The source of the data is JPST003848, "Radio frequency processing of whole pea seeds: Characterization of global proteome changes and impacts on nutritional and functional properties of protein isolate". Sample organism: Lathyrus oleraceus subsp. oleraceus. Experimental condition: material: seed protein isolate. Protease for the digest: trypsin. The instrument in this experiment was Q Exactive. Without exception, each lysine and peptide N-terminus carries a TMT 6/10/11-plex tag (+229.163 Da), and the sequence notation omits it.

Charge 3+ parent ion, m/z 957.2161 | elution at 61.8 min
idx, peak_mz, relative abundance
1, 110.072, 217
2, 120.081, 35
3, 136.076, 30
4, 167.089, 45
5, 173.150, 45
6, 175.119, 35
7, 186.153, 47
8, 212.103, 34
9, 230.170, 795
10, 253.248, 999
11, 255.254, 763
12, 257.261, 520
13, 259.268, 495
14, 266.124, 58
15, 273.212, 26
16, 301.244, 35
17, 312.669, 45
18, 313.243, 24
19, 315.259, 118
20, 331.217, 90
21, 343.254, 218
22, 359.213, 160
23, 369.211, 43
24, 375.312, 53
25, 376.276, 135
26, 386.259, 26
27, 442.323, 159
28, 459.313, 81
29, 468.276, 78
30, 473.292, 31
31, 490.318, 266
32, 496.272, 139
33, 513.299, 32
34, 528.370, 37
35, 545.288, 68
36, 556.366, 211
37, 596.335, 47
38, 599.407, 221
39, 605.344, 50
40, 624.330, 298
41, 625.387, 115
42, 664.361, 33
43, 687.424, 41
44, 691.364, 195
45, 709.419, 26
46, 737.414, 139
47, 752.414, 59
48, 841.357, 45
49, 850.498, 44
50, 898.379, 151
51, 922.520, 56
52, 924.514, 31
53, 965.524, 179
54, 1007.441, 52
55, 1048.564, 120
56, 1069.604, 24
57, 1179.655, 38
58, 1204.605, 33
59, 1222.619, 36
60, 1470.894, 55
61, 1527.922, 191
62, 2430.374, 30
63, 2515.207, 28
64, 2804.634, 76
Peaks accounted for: imm H 110.072; intact tag 230.170; b3^2 312.669; a1 331.217; b1 359.213; b4^2 369.211; y1 376.276; y2-CH4SO 459.313; a2 468.276; b2 496.272; a3 596.335; b3 624.330; y4-CH4SO 687.424; a4 709.419; b4 737.414; b5 850.498; b6 965.524; b7-H2O 1048.564; b8 1179.655; y9-CH4SO 1470.894; y10-CH4SO 1527.922; b18-CH4SO 2430.374
Top hit: EHQIIDTLVGPTLKDEVM(ox)K
Confidence: strong
PTMs: oxidation on M18
Elemental formula: C119[13C]12H220N27[15N]3O38S
Calculated monoisotopic mass: 2868.6239 Da
Mass error: +0.9 ppm
Backbone bonds with an ion: 8 of 18
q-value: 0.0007